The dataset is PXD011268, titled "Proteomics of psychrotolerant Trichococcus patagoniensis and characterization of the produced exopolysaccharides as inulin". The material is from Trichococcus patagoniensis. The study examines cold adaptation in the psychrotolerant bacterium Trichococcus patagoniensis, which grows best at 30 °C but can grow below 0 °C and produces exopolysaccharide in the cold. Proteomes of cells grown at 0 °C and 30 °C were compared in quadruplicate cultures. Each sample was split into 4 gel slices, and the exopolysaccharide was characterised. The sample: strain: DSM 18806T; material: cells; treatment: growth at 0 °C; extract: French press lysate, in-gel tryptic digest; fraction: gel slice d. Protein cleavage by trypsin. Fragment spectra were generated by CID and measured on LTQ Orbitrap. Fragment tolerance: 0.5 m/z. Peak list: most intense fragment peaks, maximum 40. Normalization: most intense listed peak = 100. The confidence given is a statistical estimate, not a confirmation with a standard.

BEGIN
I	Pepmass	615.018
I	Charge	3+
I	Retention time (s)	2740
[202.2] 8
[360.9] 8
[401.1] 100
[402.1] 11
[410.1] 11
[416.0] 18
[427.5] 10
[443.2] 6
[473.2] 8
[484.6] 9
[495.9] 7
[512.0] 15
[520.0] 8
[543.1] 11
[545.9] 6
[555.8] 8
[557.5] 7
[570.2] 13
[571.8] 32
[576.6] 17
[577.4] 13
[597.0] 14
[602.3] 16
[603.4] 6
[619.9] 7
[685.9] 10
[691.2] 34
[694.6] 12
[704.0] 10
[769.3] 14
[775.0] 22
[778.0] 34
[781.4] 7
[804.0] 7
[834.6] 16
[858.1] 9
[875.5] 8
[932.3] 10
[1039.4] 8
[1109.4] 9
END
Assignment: KIEWLQIGAIAM[Oxidation]QGLR (confidence 0.99)
Modified residues: oxidation on M12
Explained intensity: 28%
Protein: PTS system mannose-specific IIC component (C8U37_10882, A0A2T5IL07)
Location: 136-151
Neutral mass: 1842.032 Da
Peak identities:
ion	m/z
y(6)	691.2
b(14)++	778.0
y(5)-H2O	602.3
y(9)	932.3
b(12)++	685.9
y(15)++	858.1
b(8)++	484.6
b(9)	1039.4
y(4)	473.2
y(8)	875.5
b(4)	557.5
b(6)-NH3	781.4
y(5)-H2O isotope	603.4